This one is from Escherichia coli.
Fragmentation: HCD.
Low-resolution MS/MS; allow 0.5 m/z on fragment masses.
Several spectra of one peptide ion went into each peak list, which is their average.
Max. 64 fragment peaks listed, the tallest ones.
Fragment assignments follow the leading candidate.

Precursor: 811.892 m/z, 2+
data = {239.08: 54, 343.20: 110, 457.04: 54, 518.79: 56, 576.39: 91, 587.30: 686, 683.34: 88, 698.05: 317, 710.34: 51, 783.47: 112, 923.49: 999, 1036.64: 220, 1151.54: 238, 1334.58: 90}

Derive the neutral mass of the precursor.
A neutral mass of 1621.769 Da follows from (m/z − 1.00728) × 2.

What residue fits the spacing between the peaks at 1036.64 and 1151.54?
The residue mass of aspartate (D) is 115.03, which matches the gap of 114.90.

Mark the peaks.
343.20 is b(3), 518.79 is y(9) 2+, 576.39 is y(10) 2+, 587.30 is b(5), 683.34 is b(6)-NH3, 698.05 is y(12) 2+, 783.47 is b(7)-H2O, 923.49 is y(8), 1036.64 is y(9), 1151.54 is y(10), 1334.58 is b(12)

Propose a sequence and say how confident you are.
1. LDNEDITHVPAENR 0.99

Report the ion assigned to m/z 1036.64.
The ion at m/z 1036.64 is y(9), corresponding to the last 9 residues (ITHVPAENR), charge 1+.

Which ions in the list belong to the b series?
b3, b5 and b12.

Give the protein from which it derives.
Spermidine/putrescine import ATP-binding protein PotA (potA, P69874), residues 76 to 89.

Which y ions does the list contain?
y8, y9, y10 and y12.